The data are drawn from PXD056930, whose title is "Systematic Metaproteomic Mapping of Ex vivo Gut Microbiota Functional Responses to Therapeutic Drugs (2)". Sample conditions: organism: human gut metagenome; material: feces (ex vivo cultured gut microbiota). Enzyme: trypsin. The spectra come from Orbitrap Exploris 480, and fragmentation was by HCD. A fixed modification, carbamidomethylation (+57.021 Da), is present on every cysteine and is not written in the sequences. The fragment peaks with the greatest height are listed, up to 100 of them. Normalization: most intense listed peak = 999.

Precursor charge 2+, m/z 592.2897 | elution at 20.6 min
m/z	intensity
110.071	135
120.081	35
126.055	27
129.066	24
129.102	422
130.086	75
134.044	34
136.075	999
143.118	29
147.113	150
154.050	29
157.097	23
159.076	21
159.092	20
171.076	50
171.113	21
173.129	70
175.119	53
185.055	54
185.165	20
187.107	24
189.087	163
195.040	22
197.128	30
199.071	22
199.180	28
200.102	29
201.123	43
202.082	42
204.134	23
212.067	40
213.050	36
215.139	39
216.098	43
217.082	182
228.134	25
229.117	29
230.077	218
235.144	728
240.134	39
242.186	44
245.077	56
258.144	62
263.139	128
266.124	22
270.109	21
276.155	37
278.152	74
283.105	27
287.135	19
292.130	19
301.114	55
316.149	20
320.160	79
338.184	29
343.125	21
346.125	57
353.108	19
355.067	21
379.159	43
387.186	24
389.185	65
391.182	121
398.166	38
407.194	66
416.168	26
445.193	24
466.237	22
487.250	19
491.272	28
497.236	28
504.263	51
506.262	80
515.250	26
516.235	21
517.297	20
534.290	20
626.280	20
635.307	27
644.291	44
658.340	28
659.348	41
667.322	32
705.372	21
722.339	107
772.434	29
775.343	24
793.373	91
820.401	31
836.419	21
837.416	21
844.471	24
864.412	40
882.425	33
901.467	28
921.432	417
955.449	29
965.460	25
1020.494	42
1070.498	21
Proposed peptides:
1. YVGAASEVEMK | 99%
Theoretical neutral mass: 1182.5591 Da
Observed mass: 1182.565 Da
Termini: one end was not made by the enzyme
Matched peaks:
129.066	GA internal
129.102	y1-H2O
130.086	y1-NH3
136.075	immonium Y
147.113	y1
157.097	VG internal
159.076	AS internal
189.087	SE-CO internal
199.071	SE-H2O internal
200.102	GAA internal
201.123	EV-CO internal
217.082	SE internal
228.134	VGA internal
229.117	EV internal
235.144	a2
263.139	b2
278.152	y2
287.135	GAAS internal
316.149	SEV internal
320.160	b3
387.186	ASEV internal
389.185	y3-H2O
407.194	y3
445.193	SEVE internal
506.262	y4
635.307	y5
722.339	y6
793.373	y7
864.412	y8
921.432	y9
1020.494	y10